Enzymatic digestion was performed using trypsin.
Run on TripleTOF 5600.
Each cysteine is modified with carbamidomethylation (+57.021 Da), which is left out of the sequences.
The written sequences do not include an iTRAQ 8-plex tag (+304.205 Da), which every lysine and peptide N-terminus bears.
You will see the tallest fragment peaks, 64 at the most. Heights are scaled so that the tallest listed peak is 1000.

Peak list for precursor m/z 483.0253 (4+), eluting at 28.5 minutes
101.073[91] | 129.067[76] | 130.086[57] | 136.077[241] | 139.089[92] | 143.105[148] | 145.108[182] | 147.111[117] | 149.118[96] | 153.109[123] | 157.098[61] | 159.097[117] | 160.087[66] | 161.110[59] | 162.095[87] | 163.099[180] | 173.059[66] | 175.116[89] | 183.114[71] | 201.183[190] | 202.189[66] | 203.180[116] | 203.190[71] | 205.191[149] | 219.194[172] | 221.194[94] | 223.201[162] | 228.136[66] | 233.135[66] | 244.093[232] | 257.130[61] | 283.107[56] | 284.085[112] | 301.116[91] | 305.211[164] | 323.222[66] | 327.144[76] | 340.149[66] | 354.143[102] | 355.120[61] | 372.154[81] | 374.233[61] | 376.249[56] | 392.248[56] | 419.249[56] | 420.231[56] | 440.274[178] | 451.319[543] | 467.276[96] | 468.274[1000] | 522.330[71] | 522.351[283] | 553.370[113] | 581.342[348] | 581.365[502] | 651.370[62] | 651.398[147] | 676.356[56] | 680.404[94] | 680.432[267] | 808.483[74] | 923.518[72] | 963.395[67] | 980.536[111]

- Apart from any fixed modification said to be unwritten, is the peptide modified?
  No, nothing to report.

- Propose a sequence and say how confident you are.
  1. YLVQDGAQVEAK (confidence 0.99)

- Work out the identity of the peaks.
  {"int(GA-CO)": 101.073, "int(GA)": 129.067, "immonium Y": 136.077, "int(VQ)": 228.136, "int(QD)": 244.093, "int(QDG)": 301.116, "cleaved tag": 305.211, "int(QDGA)": 372.154, "a1": 440.274, "y1": 451.319, "b1": 468.274, "y2": 522.351, "a2": 553.370, "b2": 581.365, "y3": 651.398, "b3": 680.432, "b4": 808.483, "b5": 923.518, "b6": 980.536}

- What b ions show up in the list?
  b1, b2, b3, b4, b5 and b6.

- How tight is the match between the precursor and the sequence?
  The computed m/z is 483.0280; the error is therefore -5.6 ppm.

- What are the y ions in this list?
  y1, y2 and y3.